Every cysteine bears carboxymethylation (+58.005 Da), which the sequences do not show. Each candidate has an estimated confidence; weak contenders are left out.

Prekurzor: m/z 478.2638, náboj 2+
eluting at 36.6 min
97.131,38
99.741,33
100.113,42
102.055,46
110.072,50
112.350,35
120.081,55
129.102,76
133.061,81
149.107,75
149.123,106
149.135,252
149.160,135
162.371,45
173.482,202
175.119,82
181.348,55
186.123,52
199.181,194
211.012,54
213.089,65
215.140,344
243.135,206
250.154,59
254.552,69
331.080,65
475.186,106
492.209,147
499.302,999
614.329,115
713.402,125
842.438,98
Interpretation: IEVDPINR
Est. probability: 50%
Lower-ranked matches: IEVDPLNR - 50%
These differ only by I and L, which have the same mass.
Annotation, taking the likeliest candidate:
102.055  imm E
175.119  y1
213.089  int. DP
215.140  a2
243.135  b2
250.154  y4²⁺
499.302  y4
614.329  y5
713.402  y6
842.438  y7

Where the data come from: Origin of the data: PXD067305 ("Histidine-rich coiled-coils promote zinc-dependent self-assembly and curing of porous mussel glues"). organism=Mytilus edulis. Digestion was done with trypsin. Analysis was carried out on Orbitrap Fusion.